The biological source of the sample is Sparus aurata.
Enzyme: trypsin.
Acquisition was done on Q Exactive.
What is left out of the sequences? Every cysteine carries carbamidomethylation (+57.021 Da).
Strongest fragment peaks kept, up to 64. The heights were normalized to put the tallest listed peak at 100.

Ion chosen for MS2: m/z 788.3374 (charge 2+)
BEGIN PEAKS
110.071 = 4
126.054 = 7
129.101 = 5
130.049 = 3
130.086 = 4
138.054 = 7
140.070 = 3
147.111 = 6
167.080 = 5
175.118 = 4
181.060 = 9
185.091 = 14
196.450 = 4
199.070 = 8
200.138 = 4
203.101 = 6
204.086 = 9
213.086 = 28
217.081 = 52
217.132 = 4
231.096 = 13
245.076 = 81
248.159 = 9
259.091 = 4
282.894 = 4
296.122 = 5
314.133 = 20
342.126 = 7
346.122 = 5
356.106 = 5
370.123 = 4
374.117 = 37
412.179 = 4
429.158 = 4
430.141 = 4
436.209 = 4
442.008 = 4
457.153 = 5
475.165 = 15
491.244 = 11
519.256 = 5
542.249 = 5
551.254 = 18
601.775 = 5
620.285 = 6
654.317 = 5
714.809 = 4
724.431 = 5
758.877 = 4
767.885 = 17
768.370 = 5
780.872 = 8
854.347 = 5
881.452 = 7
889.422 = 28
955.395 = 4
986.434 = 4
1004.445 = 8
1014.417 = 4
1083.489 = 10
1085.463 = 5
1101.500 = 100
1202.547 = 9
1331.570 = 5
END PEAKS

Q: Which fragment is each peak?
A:
y_1-H2O: 129.101
y_1-NH3: 130.086
y_1: 147.111
int PD-CO: 185.091
int ET-CO: 203.101
int PD: 213.086
a_2: 217.081
int ET: 231.096
b_2: 245.076
y_2: 248.159
int EE: 259.091
int TPD-H2O: 296.122
int TPD: 314.133
a_3: 346.122
b_3-H2O: 356.106
b_3: 374.117
int PAEN: 412.179
y_8-H2O++: 436.209
b_4-H2O: 457.153
b_4: 475.165
y_4: 491.244
y_10-H2O++: 542.249
y_10++: 551.254
y_11++: 601.775
y_5: 620.285
y_8: 889.422
y_9-H2O: 986.434
y_9: 1004.445
y_10-H2O: 1083.489
y_10: 1101.500
y_11: 1202.547

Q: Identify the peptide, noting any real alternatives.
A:
#1 DEETPDTPAENETK (99%)